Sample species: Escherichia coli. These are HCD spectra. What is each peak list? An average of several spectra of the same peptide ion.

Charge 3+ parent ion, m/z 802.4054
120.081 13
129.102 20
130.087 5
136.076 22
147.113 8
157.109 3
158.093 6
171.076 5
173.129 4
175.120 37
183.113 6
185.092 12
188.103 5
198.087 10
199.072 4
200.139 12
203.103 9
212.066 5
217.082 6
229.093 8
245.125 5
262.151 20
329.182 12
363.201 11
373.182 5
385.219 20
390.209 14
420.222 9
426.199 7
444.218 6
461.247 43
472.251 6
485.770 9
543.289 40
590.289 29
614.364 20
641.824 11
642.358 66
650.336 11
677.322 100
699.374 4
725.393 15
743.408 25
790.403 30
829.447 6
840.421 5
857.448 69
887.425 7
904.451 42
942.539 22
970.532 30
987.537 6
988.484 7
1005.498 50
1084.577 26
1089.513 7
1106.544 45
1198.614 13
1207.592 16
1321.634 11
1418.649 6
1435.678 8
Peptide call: RLDSAVTNLNNTTTNLSEAQSR (confident, 99%)
Theoretical neutral mass: 2404.1942 Da; Explained intensity: 87%; Bond coverage: 19 of 21; Residues the ladder does not order: R1-D3
Peaks accounted for: 175.120 is y1 | 262.151 is y2 | 390.209 is y3 | 461.247 is y4 | 590.289 is y5 | 677.322 is y6 | 790.403 is y7 | 904.451 is y8 | 1005.498 is y9 | 1106.544 is y10 | 1207.592 is y11 | 1321.634 is y12 | 1435.678 is y13 | 385.219 is b3 | 472.251 is b4 | 543.289 is b5 | 642.358 is b6 | 743.408 is b7 | 857.448 is b8 | 970.532 is b9 | 485.770 is b9(2+) | 1084.577 is b10 | 1198.614 is b11 | 650.336 is b12(2+) | 157.109 is y1-H2O | 158.093 is y1-NH3 | 245.125 is y2-NH3 | 373.182 is y3-NH3 | 444.218 is y4-NH3 | 887.425 is y8-NH3 | 1089.513 is y10-NH3 | 1418.649 is y13-NH3 | 725.393 is b7-H2O | 363.201 is b7-H2O(2+) | 840.421 is b8-NH3 | 420.222 is b8-H2O(2+) | 641.824 is b12-NH3(2+) | 614.364 is a6 | 829.447 is a8 | 942.539 is a9 | 185.092 is internal TT-H2O | 199.072 is internal SE-H2O | 203.103 is internal TT | 217.082 is internal SE | 229.093 is internal NN | 329.182 is internal TNL